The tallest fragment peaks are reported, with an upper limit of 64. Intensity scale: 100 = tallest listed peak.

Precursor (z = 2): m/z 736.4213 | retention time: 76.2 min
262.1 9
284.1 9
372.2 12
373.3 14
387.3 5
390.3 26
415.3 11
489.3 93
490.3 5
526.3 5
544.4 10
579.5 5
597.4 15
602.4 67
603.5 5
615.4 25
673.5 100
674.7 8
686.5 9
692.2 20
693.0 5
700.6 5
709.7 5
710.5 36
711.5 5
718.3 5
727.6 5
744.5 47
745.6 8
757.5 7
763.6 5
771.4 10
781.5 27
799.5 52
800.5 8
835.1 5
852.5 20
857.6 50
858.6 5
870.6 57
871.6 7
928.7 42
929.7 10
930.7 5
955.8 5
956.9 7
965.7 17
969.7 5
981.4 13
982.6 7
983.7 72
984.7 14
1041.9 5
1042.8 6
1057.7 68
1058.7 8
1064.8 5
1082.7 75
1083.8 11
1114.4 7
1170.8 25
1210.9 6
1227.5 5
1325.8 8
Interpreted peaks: 262.1 y2; 284.1 b3-H2O; 372.2 y3-H2O; 387.3 a4; 390.3 y3; 415.3 b4; 489.3 y4; 490.3 y4 isotope; 526.3 b5-H2O; 544.4 b5; 597.4 b6-H2O; 602.4 y5; 603.5 y5 isotope; 615.4 b6; 673.5 y6; 700.6 a7; 710.5 b7-H2O; 744.5 y7; 745.6 y7 isotope; 781.5 b8-H2O; 799.5 b8; 800.5 b8 isotope; 852.5 b9-H2O; 857.6 y8; 858.6 y8 isotope; 870.6 b9; 871.6 b9 isotope; 928.7 y9; 929.7 y9 isotope; 965.7 b10-H2O; 983.7 b10; 984.7 b10 isotope; 1057.7 y10; 1058.7 y10 isotope; 1064.8 b11-H2O; 1082.7 b11; 1083.8 b11 isotope; 1170.8 y11; 1210.9 b12; 1325.8 b13
Putative peptide: TSLIEAIAALVQDK
Confidence: 99%
Other candidates: none found
PTMs: none | Calculated mass: 1470.8294 Da | Share of listed intensity explained: 86% | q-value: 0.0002 | Measured neutral mass: 1470.828 Da

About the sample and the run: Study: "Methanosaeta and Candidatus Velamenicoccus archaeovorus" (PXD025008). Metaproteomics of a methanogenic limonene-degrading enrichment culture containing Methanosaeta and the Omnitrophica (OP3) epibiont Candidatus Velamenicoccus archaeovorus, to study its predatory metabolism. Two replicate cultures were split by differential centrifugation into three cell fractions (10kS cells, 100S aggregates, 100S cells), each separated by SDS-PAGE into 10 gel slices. Experimental condition: run type: fraction series; organism: Methanosaeta and Candidatus Velamenicoccus archaeovorus (enrichment culture); material: cells; medium: methanogenic medium with limonene as carbon source; extract: 10 000 S pellet (10kS cells); fraction: gel slice 04. The protease here was trypsin. Peptides were fragmented with CID and the spectra were recorded on LTQ Orbitrap Velos. MS2 resolution: low (0.5 m/z tolerance).